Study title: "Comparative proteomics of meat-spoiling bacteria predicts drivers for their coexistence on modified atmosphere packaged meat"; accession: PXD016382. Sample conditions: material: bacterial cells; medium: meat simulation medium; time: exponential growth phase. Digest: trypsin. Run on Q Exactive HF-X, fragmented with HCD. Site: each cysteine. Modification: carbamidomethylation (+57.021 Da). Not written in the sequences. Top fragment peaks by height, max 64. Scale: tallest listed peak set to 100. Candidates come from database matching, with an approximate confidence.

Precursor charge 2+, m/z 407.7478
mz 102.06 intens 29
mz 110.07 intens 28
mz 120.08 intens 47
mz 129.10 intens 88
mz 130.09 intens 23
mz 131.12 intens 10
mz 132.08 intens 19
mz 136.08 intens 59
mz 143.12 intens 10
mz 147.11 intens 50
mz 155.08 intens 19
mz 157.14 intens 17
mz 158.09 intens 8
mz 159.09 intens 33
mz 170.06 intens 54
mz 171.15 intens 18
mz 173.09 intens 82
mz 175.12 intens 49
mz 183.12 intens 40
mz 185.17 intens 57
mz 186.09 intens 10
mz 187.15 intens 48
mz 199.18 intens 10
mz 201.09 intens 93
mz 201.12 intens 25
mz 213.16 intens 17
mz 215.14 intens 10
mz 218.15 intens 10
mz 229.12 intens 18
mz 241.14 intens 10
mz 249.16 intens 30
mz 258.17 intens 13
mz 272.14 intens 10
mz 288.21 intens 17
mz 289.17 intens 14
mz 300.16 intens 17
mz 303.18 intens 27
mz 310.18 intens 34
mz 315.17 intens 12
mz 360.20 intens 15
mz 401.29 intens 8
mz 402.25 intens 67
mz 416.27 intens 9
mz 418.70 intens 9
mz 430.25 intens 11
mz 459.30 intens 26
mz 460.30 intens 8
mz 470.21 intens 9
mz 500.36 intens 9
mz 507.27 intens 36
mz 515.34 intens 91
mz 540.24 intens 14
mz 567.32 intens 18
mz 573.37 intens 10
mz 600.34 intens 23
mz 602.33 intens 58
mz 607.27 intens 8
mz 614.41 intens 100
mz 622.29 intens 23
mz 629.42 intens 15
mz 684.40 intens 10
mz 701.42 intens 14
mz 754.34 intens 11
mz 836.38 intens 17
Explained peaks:
614.41 y5
201.09 b2
515.34 y4
173.09 a2
402.25 y3
175.12 y1
102.06 E immonium
300.16 b3
289.17 y2
272.14 y2-NH3
158.09 y1-NH3
Sequence: AEVLLNR
Match confidence: near certain
Elemental formula: C35H63N11O11 | Matched intensity: 31% | Bonds covered: 5 of 6 | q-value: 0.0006 | Order not shown by the fragments: A1-E2